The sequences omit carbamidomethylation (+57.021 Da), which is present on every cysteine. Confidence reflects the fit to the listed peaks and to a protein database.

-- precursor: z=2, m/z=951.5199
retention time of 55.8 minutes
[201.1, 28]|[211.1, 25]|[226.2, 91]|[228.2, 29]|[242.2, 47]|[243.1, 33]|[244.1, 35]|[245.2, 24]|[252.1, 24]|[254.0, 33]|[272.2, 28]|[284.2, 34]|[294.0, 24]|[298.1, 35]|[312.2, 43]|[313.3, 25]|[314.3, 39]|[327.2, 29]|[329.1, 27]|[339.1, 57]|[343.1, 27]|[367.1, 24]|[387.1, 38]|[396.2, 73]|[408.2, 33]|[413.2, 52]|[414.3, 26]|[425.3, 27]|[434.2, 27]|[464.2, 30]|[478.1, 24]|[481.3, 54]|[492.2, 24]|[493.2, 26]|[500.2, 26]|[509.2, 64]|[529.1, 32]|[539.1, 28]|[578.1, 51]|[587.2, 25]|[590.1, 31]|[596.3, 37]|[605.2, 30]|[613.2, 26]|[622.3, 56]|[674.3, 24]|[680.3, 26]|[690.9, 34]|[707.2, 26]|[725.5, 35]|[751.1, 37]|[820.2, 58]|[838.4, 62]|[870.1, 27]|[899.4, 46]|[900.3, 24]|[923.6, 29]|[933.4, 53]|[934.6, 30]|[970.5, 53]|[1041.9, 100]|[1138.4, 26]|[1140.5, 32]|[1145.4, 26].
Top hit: GTIQFGGTVAAPIVGNIMR
Est. probability: 90%
Could also be: none found
Calculated monoisotopic mass: 1901.0193 Da
Precursor error: +3.1 ppm
Explained intensity: 13%
Cleavages seen: 5 of 18
Observed mass: 1901.025 Da
Stretches of unproven order: G1-I3, Q4-T8, V9-A10, P12-V14, G15-R19
Peak annotations: y5 (590.1), y8 +PIV (899.4), y9 +A (970.5), y11 +VA (1140.5), b3 +GTI (272.2), b3-H2O (254.0), b6-NH3 (587.2), a3 (244.1), y8 iso1 (900.3)

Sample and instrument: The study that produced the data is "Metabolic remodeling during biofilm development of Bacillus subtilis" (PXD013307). Material from Bacillus subtilis subsp. subtilis NCIB 3610 = ATCC 6051 = DSM 10 was analysed. Sample details: strain: NCIB 3610; material: pellicle biofilm cells; time: 28 h. Digestion enzyme: trypsin. How were the ions fragmented? By HCD. Fragment masses are of low resolution, good to about 0.5 m/z.